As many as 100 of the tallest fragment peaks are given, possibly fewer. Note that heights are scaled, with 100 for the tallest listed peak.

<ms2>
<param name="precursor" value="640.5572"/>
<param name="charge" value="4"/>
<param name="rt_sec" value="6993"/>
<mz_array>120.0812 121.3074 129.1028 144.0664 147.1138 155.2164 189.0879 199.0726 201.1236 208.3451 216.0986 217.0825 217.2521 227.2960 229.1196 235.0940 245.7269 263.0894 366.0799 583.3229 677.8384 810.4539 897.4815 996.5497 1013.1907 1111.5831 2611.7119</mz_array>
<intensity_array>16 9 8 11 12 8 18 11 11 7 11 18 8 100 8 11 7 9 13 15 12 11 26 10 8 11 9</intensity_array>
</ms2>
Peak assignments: 147.11 = y1, 583.32 = y5, 810.45 = y7, 897.48 = y8, 996.55 = y9, 1111.58 = y10, 677.84 = y12++, 217.08 = b2, 366.08 = b3, 129.10 = y1-H2O, 199.07 = b2-H2O, 189.09 = a2
Top candidate: DTC[Methylthio]IVELSQGLDQDVSNLGEHIK
Conf.: 90%
Other possibilities: none close
PTMs: methylthio (MMTS) blocking on C3
Chemical formula: C106H175N29O40S2
Precursor mass error: +0.2 ppm
Intensity explained: 41%
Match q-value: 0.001
Residues the ladder does not order: D1-T2, I4-L11, D12-Q13, N17-L18, G19-I22

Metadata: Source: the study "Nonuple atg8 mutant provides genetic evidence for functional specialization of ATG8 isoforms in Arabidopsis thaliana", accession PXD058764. Sampled organism(s): Arabidopsis thaliana. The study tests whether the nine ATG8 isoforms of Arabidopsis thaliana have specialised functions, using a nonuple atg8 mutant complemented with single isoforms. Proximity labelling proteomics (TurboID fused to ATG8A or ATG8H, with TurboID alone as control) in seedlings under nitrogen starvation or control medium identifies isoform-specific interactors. Sample conditions: strain: Col-0; material: seedlings, 7-day-old; extract: streptavidin pull-down of biotinylated proteins, on-bead trypsin digest. Digestion of the proteins employed trypsin. The instrument in this experiment was Orbitrap Exploris 480; ions were fragmented by HCD.